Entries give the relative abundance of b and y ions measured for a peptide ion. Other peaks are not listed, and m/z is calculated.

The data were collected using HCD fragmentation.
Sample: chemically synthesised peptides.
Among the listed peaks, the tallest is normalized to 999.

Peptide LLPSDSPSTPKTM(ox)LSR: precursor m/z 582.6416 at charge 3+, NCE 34
175.12 109 y1
227.18 253 b2
262.15 45 y2
375.24 38 y3
424.74 248 y7^2
475.26 69 y8^2
518.78 41 y9^2
522.27 49 y4
567.30 587 y10^2
610.82 578 y11^2
623.32 179 y5
668.33 400 y12^2
710.37 20 b7
711.85 999 y13^2
760.37 910 y14^2
848.47 516 y7
949.51 85 y8
1036.55 109 y9
1133.60 207 y10
1220.63 44 y11
1335.66 26 y12
1422.69 18 y13

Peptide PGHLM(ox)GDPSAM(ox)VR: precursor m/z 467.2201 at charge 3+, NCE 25
155.08 4 b2
175.12 30 y1
246.63 23 y4^2
274.19 32 y2
276.63 137 b5^2
290.15 7 y5^2
292.14 88 b3
305.14 51 b6^2
338.68 784 y6^2
362.66 999 b7^2
396.19 17 y7^2
405.22 101 b4
411.18 37 b8^2
421.22 85 y3
454.70 48 b9^2
490.22 10 b10^2
492.26 241 y4
498.22 9 y9^2
552.26 41 b5
563.74 7 b11^2
579.29 300 y5
609.28 51 b6
651.80 24 y12^2
676.34 756 y6
724.31 514 b7
848.39 46 y8
908.39 10 b9

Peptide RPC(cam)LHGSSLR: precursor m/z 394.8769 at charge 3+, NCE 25
175.12 85 y1
207.60 50 b3^2
254.16 38 b2
288.20 13 y2
328.68 213 y6^2
332.67 326 b5^2
361.18 117 b6^2
375.24 53 y3
385.22 7 y7^2
404.70 46 b7^2
414.19 120 b3
448.21 53 b8^2
462.27 129 y4
465.23 26 y8^2
504.76 16 b9^2
513.76 148 y9^2
519.29 999 y5
527.28 406 b4
656.35 115 y6
664.33 16 b5
769.43 16 y7
929.46 8 y8
1026.51 10 y9

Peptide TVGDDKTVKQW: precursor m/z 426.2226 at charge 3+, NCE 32
201.12 715 b2
205.10 884 y1
258.14 50 b3
333.16 472 y2
373.17 43 b4
395.23 199 y6^2
452.75 397 y7^2
461.25 711 y3
488.20 41 b5
510.26 95 y8^2
538.77 999 y9^2
560.32 268 y4
588.31 345 y10^2
616.29 741 b6
661.37 451 y5
789.46 85 y6
904.49 54 y7
1076.54 37 y9

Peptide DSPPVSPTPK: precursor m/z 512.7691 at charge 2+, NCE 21
147.11 4 y1
203.07 31 b2
244.17 10 y2
300.12 5 b3
363.21 5 y7^2
397.17 5 b4
411.74 999 y8^2
442.27 11 y4
455.26 12 y9^2
496.24 9 b5
529.30 22 y5
583.27 6 b6
628.37 9 y6
725.42 118 y7
822.47 43 y8
878.43 3 b9

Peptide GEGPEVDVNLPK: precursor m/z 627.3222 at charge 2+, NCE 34
147.11 114 y1
187.07 233 b2
244.09 71 b3
244.17 999 y2
341.15 28 b4
357.25 119 y3
470.19 31 b5
471.29 150 y4
505.78 464 y9^2
534.29 72 y10^2
569.26 23 b6
570.36 214 y5
684.28 6 b7
685.39 687 y6
783.35 7 b8
784.46 524 y7
913.50 316 y8
1010.48 136 b10
1067.57 121 y10

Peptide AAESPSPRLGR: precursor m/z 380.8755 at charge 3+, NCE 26
143.08 141 b2
175.12 21 y1
232.14 6 y2
272.12 18 b3
299.69 26 y5^2
343.21 32 y6^2
345.22 8 y3
359.16 5 b4
391.74 294 y7^2
435.25 673 y8^2
499.77 999 y9^2
535.29 381 y10^2
598.38 8 y5
685.41 5 y6
782.46 10 y7

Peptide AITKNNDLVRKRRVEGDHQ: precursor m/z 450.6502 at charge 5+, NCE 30
147.08 360 y1
185.13 239 b2
284.14 236 y2
286.18 23 b3
456.18 21 y4
460.59 13 y11^3
485.27 46 b9^2
498.29 177 y12^3
528.31 40 b5
536.63 45 y13^3
574.64 76 y14^3
612.66 999 y15^3
655.36 186 y16^3
656.04 334 b17^3
689.04 184 y17^3
690.38 26 y11^2
757.38 29 b7

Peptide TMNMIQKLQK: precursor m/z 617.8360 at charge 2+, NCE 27
147.11 428 y1
233.10 490 b2
275.17 249 y2
347.14 509 b3
388.26 151 y3
478.18 234 b4
501.79 912 y8^2
516.35 234 y4
544.78 43 b9^2
567.31 265 y9^2
591.26 141 b5
644.41 494 y5
757.49 687 y6
888.53 431 y7
960.50 237 b8
1002.58 999 y8
1088.56 213 b9

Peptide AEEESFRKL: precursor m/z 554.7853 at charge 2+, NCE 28
132.10 26 y1
201.09 798 b2
260.20 63 y2
325.70 30 y5^2
330.13 198 b3
390.22 49 y6^2
416.30 78 y3
454.75 673 y7^2
459.17 75 b4
489.24 70 b8^2
519.27 332 y8^2
546.20 33 b5
563.37 163 y4
650.40 608 y5
779.44 594 y6
849.37 92 b7
908.48 999 y7
977.47 40 b8
1037.53 44 y8

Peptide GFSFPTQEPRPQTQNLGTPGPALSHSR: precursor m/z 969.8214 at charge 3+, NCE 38
175.12 320 y1
205.10 56 b2
262.15 117 y2
292.13 108 b3
384.21 149 y7^2
399.21 131 y3
412.72 75 y8^2
461.25 116 y9^2
486.24 277 y4
599.33 161 y5
670.36 118 y6
767.42 263 y7
768.40 69 y15^2
824.44 285 y8
921.49 999 y9
1007.53 531 y19^2
1022.54 57 y10
1079.56 289 y11
1136.08 104 y21^2
1192.64 67 y12
1306.69 65 y13

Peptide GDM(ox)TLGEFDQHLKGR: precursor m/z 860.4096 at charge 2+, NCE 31
173.06 18 b2
175.12 97 y1
232.14 394 y2
320.09 199 b3
360.24 326 y3
421.14 171 b4
473.32 209 y4
500.77 37 y8^2
534.22 47 b5
565.29 31 y9^2
591.24 16 b6
593.80 158 y10^2
610.38 194 y5
650.34 112 y11^2
700.87 93 y12^2
720.29 40 b7
738.44 439 y6
774.39 156 y13^2
831.90 17 y14^2
853.46 216 y7
982.38 19 b9
1000.53 363 y8
1129.57 154 y9
1186.60 999 y10
1247.50 29 b11
1299.68 256 y11
1360.58 43 b12
1400.73 109 y12
1488.68 29 b13